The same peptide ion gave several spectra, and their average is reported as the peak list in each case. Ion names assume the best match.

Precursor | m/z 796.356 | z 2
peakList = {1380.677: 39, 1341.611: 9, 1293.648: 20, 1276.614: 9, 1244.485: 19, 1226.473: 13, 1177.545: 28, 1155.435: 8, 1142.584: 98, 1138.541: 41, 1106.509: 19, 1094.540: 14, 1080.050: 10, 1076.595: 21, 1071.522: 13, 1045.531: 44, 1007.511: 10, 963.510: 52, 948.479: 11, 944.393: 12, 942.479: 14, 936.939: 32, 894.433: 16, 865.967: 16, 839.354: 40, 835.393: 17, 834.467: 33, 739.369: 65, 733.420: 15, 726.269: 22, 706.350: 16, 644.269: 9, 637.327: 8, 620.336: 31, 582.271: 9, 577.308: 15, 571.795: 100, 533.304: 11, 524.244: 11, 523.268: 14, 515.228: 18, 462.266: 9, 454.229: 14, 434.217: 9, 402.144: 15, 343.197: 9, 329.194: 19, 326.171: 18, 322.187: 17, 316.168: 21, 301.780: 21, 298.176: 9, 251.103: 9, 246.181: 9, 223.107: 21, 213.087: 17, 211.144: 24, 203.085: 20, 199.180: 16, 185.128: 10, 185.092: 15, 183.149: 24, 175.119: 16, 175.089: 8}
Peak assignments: y(1) = 175.119 | y(2) = 322.187 | y(4) = 524.244 | y(5) = 637.327 | y(7) = 894.433 | y(8) = 1007.511 | y(9) = 1094.540 | y(11) = 1341.611 | b(2) = 251.103 | a(2) = 223.107
Match: SYSC(+57.02)SLEQISDFR
Conf.: highly likely, 90%
Modifications: carbamidomethylation on C4
Monoisotopic mass: 1590.6984 Da
Matched intensity: 10%
Backbone bonds with an ion: 8 of 12
Taxon: Escherichia coli

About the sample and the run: Organism: Escherichia coli. Fragmentation type: HCD.